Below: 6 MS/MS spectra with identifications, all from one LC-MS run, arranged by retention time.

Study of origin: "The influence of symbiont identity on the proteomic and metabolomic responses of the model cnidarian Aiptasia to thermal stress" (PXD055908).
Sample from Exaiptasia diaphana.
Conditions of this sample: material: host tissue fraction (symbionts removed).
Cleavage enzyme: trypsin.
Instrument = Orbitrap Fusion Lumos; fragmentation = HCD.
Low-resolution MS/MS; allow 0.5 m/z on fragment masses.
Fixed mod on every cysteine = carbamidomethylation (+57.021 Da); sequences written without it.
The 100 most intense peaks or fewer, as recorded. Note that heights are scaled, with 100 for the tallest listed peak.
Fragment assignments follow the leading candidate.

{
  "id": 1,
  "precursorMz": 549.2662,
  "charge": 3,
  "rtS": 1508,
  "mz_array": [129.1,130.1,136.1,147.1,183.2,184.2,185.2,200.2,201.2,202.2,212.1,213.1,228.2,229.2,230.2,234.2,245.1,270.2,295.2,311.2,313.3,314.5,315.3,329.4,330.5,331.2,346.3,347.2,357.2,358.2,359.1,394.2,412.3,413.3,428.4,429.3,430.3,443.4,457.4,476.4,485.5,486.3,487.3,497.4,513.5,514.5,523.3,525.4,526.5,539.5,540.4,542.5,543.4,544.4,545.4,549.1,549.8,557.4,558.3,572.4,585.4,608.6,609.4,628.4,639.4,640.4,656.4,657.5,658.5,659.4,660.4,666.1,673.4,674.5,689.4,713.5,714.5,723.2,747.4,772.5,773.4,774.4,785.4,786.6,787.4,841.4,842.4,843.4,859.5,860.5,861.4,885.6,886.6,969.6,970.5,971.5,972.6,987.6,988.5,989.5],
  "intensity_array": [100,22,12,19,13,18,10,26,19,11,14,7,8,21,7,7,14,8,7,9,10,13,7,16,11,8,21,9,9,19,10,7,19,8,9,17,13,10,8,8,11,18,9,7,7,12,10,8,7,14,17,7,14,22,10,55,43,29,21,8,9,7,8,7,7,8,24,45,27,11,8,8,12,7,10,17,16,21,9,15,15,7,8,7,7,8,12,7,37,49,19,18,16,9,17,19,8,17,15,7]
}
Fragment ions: y1-H2O = 129.1; y1 = 147.1; b2-H2O = 184.2; b3 = 331.2; y3 = 394.2; y4 = 523.3; b5-H2O = 540.4; b6 = 673.4; y12^2+ = 723.2; y6 = 747.4; y7 = 860.5; y7 isotope = 861.4
Sequence: SNEVKDILSHESCK (confidence 0.99)
Bonds covered: 8 of 13
Protein: F5/8 type C domain-containing protein (A0A913X3S5)
Protein positions: 23-36
Organism: Exaiptasia diaphana
Order taken from the database: S1-N2, V4-D6, S9-H10, S12-C13

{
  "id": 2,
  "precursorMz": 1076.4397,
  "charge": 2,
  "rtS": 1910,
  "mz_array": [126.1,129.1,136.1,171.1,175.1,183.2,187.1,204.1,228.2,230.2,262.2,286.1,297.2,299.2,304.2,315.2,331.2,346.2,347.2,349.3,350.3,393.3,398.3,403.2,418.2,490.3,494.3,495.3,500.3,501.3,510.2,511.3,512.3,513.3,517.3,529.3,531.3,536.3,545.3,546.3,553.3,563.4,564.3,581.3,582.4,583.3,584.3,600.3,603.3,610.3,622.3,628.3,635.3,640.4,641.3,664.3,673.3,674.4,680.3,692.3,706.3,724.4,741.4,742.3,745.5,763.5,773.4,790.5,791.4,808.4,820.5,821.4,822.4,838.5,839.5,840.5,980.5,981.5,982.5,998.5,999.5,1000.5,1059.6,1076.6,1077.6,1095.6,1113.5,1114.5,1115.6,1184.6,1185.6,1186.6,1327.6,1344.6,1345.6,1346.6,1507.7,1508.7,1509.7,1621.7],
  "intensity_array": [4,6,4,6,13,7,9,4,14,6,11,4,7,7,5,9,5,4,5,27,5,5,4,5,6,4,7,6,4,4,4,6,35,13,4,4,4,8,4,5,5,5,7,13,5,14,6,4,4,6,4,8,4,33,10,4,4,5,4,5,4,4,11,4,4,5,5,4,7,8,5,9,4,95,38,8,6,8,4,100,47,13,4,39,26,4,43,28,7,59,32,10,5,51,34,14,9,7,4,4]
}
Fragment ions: b2 = 129.1; immonium Y = 136.1; y1 = 175.1; b3 = 228.2; y2 = 262.2; b4-H2O = 297.2; b4 = 315.2; y3-H2O = 331.2; y3 = 349.3; y3 isotope = 350.3; b5-H2O = 398.3; y4-H2O = 494.3; y4 = 512.3; b6 = 531.3; y5 = 583.3; y5 isotope = 584.3; y6-H2O = 622.3; b7-NH3 = 628.3; y6 = 640.4; y6 isotope = 641.3; y7-NH3 = 724.4; y7 = 741.4; y7 isotope = 742.3; b8-H2O = 790.5; b8-NH3 = 791.4; b8 = 808.4; y8-H2O = 820.5; y8-NH3 = 821.4; y8-NH3 isotope = 822.4; y8 = 838.5; y8 isotope = 839.5; y9-H2O = 980.5; y9-NH3 = 981.5; y9-NH3 isotope = 982.5; y9 = 998.5; y9 isotope = 999.5; y10-H2O = 1095.6; y10 = 1113.5; y10 isotope = 1114.5; y11 = 1184.6; y11 isotope = 1185.6; y12-NH3 = 1327.6; y12 = 1344.6; y12 isotope = 1345.6; y13 = 1507.7; y13 isotope = 1508.7; y14 = 1621.7
Sequence: GAVSTDNYCADCPTGAYSSR (confidence 0.99)
Bonds covered: 17 of 19
Protein: Sushi, von Willebrand factor type A, EGF and pentraxin domain-containing protein 1-like (A0A913XCR5)
Protein positions: 724-743
Organism: Exaiptasia diaphana
Order taken from the database: G1-A2, T5-D6

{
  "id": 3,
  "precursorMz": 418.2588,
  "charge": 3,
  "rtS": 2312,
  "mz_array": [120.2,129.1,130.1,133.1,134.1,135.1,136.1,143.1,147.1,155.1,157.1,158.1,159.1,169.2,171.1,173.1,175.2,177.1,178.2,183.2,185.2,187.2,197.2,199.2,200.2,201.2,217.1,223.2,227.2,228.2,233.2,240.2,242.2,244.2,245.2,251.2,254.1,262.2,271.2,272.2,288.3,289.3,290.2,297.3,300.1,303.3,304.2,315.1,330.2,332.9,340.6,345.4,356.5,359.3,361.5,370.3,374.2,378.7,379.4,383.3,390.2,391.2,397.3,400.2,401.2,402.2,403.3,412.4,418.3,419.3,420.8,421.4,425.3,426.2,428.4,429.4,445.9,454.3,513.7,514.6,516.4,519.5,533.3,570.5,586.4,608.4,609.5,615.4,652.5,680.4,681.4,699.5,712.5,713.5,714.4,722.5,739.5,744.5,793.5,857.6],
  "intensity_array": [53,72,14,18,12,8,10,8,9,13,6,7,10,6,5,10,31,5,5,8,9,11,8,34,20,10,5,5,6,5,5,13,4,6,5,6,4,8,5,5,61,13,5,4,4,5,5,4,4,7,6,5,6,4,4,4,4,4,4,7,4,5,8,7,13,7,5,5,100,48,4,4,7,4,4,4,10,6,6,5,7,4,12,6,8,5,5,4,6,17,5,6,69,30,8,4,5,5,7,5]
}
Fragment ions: y1-NH3 = 158.1; y1 = 175.2; a2 = 199.2; b2 = 227.2; y2 = 288.3; y4 = 516.4; y10^2+ = 570.5; y5 = 615.4; y6 = 712.5; y6 isotope = 713.5
Sequence: LLGEKPVLDIR (confidence 0.98)
Bonds covered: 7 of 10
Order taken from the database: G3-K5, L8-D9

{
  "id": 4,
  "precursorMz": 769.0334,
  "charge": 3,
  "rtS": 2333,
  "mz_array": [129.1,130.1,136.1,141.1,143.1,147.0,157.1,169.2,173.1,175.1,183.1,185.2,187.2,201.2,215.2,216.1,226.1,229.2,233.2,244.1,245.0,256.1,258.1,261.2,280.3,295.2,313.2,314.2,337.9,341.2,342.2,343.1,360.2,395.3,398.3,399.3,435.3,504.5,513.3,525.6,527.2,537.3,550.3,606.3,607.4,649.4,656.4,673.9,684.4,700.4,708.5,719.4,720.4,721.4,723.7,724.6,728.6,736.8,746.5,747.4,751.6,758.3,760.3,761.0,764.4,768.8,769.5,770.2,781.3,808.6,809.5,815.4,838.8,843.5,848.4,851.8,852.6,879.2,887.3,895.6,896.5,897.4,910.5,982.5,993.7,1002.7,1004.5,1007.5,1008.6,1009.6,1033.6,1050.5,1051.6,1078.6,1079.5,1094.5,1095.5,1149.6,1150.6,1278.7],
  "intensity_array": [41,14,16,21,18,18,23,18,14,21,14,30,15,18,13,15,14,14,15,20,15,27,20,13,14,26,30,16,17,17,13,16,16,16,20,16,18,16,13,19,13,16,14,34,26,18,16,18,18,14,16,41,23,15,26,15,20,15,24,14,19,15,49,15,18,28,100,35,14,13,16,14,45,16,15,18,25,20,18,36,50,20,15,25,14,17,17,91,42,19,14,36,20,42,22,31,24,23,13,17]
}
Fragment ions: a2 = 141.1; y1-H2O = 157.1; b2 = 169.2; y1 = 175.1; b3 = 256.1; y6 = 649.4; y14^2+ or y7-H2O = 746.5; y7 = 764.4; y16^2+ = 838.8; y9 = 993.7; y10 = 1050.5; y10 isotope = 1051.6; y11 = 1149.6; y11 isotope = 1150.6; y12 = 1278.7
Sequence: APSITCPSNVEVGNDDGKAFAR (confidence 0.90)
Bonds covered: 10 of 21
Protein: Sushi, von Willebrand factor type A, EGF and pentraxin domain-containing protein 1-like (A0A913YVU1)
Protein positions: 478-499
Organism: Exaiptasia diaphana
Order taken from the database: A1-P2, I4-C6, P7-V10, N14-D15, G17-A21

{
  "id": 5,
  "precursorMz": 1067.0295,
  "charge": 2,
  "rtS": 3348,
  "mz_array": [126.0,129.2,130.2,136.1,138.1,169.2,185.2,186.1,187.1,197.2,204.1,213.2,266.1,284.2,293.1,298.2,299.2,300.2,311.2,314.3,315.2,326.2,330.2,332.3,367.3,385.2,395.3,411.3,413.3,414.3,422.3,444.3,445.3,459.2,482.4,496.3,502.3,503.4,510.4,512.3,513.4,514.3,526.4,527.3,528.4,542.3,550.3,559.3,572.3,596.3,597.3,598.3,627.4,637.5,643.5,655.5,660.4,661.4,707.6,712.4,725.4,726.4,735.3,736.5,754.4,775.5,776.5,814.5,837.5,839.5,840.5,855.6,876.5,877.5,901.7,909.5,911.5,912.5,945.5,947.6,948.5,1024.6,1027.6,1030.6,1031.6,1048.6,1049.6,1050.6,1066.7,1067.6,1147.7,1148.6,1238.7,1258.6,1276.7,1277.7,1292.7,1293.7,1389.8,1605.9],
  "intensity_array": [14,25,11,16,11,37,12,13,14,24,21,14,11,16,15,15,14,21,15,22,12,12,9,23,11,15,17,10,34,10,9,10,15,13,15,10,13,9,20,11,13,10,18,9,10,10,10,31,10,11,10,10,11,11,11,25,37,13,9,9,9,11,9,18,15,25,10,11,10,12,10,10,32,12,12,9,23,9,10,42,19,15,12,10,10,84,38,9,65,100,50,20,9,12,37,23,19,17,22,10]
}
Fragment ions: y1-H2O = 129.2; y2-H2O = 186.1; y2-NH3 = 187.1; y2 = 204.1; b2-H2O = 213.2; y3-H2O or b3-H2O = 314.3; y3 or b3 = 332.3; b4-H2O = 411.3; y4 = 445.3; y5 = 502.3; b5-H2O = 510.4; b5 = 528.4; y6-NH3 = 542.3; y6 = 559.3; y7 = 660.4; y7 isotope = 661.4; b7-H2O = 726.4; y8 = 775.5; y8 isotope = 776.5; b8-H2O = 839.5; y9 = 876.5; y9 isotope = 877.5; y18^2+ = 901.7; y10 = 947.6; y10 isotope = 948.5; y11-NH3 = 1031.6; y11 = 1048.6; y11 isotope = 1049.6; y12 = 1147.7; y12 isotope = 1148.6; y13 = 1276.7; y13 isotope = 1277.7; y14 = 1389.8; y16 = 1605.9
Sequence: ETTPVSELEVTATDTGGLQGK (confidence 0.99)
Bonds covered: 14 of 20
Protein: Uncharacterized protein (A0A913X787)
Protein positions: 3130-3150
Organism: Exaiptasia diaphana
Order taken from the database: E1-T3, P4-V5, S6-E7, L18-Q19, G20-K21

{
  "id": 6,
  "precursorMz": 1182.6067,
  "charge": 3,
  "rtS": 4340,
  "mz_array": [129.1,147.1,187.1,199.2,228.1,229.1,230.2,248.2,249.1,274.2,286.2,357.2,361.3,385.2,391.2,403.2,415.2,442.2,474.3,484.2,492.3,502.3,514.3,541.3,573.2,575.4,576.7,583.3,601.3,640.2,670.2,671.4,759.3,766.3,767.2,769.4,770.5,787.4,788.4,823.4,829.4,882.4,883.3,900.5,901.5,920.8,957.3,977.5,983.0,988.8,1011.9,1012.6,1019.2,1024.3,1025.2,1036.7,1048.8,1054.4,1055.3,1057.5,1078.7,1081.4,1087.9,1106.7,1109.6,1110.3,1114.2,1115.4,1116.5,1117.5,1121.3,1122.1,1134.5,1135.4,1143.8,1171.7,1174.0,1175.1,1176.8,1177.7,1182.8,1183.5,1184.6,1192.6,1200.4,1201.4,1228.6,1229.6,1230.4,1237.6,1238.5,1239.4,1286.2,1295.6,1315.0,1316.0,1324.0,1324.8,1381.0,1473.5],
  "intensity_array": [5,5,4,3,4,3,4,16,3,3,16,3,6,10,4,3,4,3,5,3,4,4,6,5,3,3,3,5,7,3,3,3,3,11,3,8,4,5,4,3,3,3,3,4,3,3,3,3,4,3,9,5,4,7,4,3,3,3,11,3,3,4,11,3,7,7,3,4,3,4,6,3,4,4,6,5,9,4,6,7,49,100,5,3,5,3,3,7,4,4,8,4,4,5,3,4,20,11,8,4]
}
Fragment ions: y1 = 147.1; b2 = 187.1; y2-H2O = 230.2; y2 = 248.2; b3 = 286.2; y3 = 361.3; b4 = 385.2; y4 = 474.3; b5 = 514.3; y5 = 575.4; b6-H2O = 583.3; b6 = 601.3; y14^2+ = 766.3; b7 = 787.4; y15^2+ = 823.4; b8 = 900.5; b8 isotope = 901.5; y18^2+ = 988.8; y28^3+ = 1011.9; y19^2+ = 1024.3; y30^3+ = 1087.9; b22^2+ = 1171.7; y22^2+ = 1174.0; parent-H2O^3+ = 1176.8; b23^2+ = 1229.6; y23^2+ = 1237.6; y25^2+ = 1324.0; y27^2+ = 1473.5
Sequence: ADVVESWIGDKEGIANSEDIGRDLSSVQTLITK (confidence 0.99)
Bonds covered: 20 of 32
Protein: Spectrin alpha chain (A0A913XIN2)
Protein positions: 1931-1963
Organism: Exaiptasia diaphana
Order taken from the database: A1-D2, G9-D10, E12-I14, N16-E18, I20-R22, L24-Q28